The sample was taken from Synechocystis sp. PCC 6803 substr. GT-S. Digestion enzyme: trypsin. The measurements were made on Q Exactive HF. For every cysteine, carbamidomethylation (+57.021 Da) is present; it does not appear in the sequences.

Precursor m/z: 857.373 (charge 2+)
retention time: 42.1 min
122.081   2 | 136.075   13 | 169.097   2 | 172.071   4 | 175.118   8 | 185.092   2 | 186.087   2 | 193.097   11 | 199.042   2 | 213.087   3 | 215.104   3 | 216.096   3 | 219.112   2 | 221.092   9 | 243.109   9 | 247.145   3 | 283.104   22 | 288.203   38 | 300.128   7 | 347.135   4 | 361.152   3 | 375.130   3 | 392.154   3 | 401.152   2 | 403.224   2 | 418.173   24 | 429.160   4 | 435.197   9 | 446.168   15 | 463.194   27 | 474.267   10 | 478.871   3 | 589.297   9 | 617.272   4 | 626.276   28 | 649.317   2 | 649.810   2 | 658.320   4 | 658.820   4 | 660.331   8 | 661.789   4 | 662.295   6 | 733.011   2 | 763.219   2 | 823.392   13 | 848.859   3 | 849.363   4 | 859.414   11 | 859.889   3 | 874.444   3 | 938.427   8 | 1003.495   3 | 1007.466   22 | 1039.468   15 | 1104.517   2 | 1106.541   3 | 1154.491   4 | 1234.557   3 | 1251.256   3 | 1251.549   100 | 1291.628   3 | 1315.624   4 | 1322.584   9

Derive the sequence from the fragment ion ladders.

The precursor sits at m/z 857.373 with charge 2+, so the neutral mass is 1712.731 Da.

y series from the C-terminal end, starting value H2O + H+ (19.018):
y1 175.118: +156.100 = R
y2 288.203: +113.085 = L/I
y3 403.224: +115.021 = D
y4 474.267: +71.043 = A
y5 589.297: +115.030 = D
y6 660.331: +71.034 = A
y7 823.392: +163.061 = Y
y8 938.427: +115.035 = D
y9 1039.468: +101.041 = T
y10 1154.491: +115.023 = D
y11 1251.549: +97.058 = P
y12 1322.584: +71.035 = A
Delta (MH+ - last y): 391.15 = residues not identified by this step

For the b series, read from the N-terminus and start from a proton (1.007):
b2 221.092: +220.085 = a gap (could be G + Y, in either order)
b4 392.154: +171.062 = a gap (could be G + N, in either order)
b5 463.194: +71.040 = A

Result: [220.085][171.062]APDTDYADADLR, incomplete where a mass is shown. I and L are not distinguished.

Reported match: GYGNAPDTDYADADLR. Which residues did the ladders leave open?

The gap of 220.085 is GY, calculated 220.085.
The gap of 171.062 is GN, calculated 171.064.
The peptide's calculated mass is 1712.728 Da.

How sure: 99%
Ions assigned: 1251.55 y11 | 288.20 y2 | 626.28 y11 2+ | 463.19 b5 | 446.17 b5-NH3 | 1039.47 y9 | 823.39 y7 | 136.08 immonium Y | 193.10 a2 | 474.27 y4 | 435.20 a5 | 589.30 y5 | 221.09 b2 | 243.11 internal GNA | 1322.58 y12 | 175.12 y1 | 660.33 y6 | 938.43 y8 | 1154.49 y10 | 849.36 precursor-NH3 2+ isotope | 429.16 internal PDTD | 172.07 internal GN | 617.27 y11-H2O 2+ | 661.79 y12 2+ | 392.15 b4 | 213.09 internal PD | 375.13 b4-NH3 | 848.86 precursor-NH3 2+ | 185.09 internal PD-CO | 169.10 internal AP | 186.09 internal NA | 403.22 y3